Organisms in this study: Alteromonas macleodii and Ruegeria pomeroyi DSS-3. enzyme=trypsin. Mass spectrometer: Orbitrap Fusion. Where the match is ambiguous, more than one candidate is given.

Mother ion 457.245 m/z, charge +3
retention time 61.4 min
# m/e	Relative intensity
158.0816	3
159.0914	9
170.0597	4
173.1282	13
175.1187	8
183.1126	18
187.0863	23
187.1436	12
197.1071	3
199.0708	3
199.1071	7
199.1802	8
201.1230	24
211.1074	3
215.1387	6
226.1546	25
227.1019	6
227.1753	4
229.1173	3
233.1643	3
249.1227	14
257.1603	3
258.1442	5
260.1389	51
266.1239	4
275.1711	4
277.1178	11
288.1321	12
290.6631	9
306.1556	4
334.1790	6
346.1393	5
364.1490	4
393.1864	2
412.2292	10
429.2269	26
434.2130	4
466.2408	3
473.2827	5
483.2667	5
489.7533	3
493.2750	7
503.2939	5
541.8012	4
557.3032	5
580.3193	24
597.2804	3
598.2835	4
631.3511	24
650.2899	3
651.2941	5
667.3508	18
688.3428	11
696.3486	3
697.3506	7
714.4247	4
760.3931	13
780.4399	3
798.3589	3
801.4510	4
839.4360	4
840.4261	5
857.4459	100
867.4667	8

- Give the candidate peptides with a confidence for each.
    TWPKPEGATNLR | confident

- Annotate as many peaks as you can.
  y8 857.4459, a2 260.1389, y8^2+ 429.2269, int(PK) 226.1546, y6 631.3511, y7 760.3931, b2 288.1321, W immonium 159.0914, y1 175.1187, y9^2+ 493.2750, int(PE-CO) 199.1071, int(PE) 227.1019, y8-NH3 840.4261, y5-NH3 557.3032, y4 503.2939, y8-H2O 839.4360, y10^2+ 541.8012
Probably co-isolated: EVFESLSPAHQK/3 at m/z 457.90, with b2 229.1173, y2 275.1711, y3 412.2292, y4 483.2667, y5 580.3193, y6 667.3508, y7 780.4399, y8 867.4667